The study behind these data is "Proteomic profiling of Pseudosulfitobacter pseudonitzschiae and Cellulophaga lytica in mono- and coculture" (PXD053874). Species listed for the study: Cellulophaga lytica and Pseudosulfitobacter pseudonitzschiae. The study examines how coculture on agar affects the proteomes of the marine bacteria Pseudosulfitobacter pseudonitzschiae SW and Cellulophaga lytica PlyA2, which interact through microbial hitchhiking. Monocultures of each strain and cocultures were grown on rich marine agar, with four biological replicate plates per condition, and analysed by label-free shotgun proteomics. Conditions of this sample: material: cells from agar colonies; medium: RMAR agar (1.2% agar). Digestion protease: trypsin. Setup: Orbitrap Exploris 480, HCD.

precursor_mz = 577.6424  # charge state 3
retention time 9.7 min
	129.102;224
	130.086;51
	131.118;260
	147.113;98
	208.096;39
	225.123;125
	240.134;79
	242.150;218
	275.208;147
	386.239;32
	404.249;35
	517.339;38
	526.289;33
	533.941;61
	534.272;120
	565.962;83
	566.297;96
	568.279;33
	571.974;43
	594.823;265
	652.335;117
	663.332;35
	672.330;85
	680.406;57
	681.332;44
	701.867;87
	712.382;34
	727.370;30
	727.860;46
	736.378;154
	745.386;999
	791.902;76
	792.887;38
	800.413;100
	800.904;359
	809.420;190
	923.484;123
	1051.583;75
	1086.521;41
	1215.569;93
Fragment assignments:
* 147.11 = y1
* 275.21 = y2
* 404.25 = y3
* 517.34 = y4
* 680.41 = y5
* 923.48 = y7
* 1051.58 = y8
* 526.29 = y8++
* 594.82 = y9++
* 652.34 = y10++
* 701.87 = y11++
* 745.39 = y12++
* 809.42 = y13++
* 242.15 = b2
* 129.10 = y1-H2O
* 130.09 = y1-NH3
* 386.24 = y3-H2O
* 736.38 = y12-H2O++
* 800.41 = y13-H2O++
* 800.90 = y13-NH3++
* 225.12 = b2-NH3
* 571.97 = precursor-NH3+++
Call: LQSVDHKNEYLEKK, 0.99
Modified residues: none
Intensity explained: 73%
Backbone bonds with an ion: 12 of 13
Source protein: Ribonuclease Y (rny, F0RFB2)
Location: 117-130
Precursor neutral mass: 1729.905 Da
Order not shown by the fragments: N8-E9